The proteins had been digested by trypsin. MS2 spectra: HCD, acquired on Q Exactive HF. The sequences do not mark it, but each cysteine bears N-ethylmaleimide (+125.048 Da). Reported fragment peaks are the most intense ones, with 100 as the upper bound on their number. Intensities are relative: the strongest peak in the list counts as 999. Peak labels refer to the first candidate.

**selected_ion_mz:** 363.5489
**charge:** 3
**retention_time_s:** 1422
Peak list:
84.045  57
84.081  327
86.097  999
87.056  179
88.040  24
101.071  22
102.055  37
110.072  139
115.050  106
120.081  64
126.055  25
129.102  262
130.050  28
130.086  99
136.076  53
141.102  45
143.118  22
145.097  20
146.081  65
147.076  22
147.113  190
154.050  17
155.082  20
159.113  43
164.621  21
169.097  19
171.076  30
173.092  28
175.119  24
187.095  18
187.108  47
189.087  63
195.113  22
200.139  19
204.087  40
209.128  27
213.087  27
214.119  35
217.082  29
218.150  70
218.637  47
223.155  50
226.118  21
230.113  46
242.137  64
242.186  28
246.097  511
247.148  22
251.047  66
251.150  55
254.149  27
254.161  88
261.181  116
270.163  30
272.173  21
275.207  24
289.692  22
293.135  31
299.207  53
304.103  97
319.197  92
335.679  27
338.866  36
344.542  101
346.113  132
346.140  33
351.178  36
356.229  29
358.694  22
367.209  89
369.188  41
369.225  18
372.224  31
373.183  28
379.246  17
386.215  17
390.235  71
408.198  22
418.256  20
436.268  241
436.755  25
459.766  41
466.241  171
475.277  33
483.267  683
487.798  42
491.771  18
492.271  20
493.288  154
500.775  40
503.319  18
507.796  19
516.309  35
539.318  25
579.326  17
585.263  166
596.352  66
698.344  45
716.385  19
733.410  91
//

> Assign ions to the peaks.
ion	m/z
y2	230.11
y3	386.22
y4	483.27
y4^2+	242.14
y5	596.35
y6	733.41
y6^2+	367.21
b2	356.23
b3	493.29
b3^2+	247.15
y1-H2O	115.05
y2-NH3	213.09
y3-NH3	369.19
y4-NH3	466.24
y5-NH3	579.33
y6-NH3	716.39
y6-NH3^2+	358.69
b3-H2O	475.28
imm(L/I)	86.10
imm(N)	87.06
imm(H)	110.07

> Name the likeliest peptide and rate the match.
LK[GG]HIPRPN - very strong

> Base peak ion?
m/z 86.097 is assigned as imm(L/I), that is, the immonium ion of leucine or isoleucine.

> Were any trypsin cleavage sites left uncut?
Count: 0.

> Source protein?
Large ribosomal subunit protein uL1 (rpl-10a, Q9N4I4), residues 54 to 61 (shared; other genes: 1).